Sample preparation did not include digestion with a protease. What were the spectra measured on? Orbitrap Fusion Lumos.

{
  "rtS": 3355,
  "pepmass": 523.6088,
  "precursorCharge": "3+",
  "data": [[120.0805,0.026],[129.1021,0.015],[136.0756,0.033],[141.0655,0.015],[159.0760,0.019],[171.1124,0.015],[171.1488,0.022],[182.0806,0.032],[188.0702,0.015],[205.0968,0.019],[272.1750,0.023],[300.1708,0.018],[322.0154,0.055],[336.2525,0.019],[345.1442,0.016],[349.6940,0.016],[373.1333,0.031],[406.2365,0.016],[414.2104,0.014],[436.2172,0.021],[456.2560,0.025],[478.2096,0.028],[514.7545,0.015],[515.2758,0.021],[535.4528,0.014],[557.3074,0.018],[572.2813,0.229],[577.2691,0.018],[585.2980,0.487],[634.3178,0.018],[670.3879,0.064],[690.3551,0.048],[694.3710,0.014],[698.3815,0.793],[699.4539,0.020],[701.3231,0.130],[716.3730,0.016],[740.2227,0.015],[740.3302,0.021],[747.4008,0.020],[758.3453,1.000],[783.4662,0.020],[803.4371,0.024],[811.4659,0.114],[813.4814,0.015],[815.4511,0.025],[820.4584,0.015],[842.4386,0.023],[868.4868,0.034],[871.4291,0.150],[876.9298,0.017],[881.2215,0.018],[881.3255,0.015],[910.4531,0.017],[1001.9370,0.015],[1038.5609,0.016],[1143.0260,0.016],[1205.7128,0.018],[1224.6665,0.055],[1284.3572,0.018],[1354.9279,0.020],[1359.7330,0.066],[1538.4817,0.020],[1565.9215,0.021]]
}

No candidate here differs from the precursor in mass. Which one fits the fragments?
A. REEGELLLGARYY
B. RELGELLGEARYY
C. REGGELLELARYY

B
The counts of b and y ions that match are 6 for A, 16 for B and 5 for C.

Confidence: 0.99
Annotation:
758.3453: y6
698.3815: b6
585.2980: b5
572.2813: y4
871.4291: y7
701.3231: y5
811.4659: b7
670.3879: a6
1224.6665: b11
868.4868: b8
136.0756: Imm-Y
182.0806: y1
456.2560: b4
740.3302: y6-18
436.2172: y7^2
783.4662: a7
349.6940: b6^2
406.2365: b7^2
345.1442: y2
171.1124: internal LG
694.3710: b12^2
414.2104: internal GEAR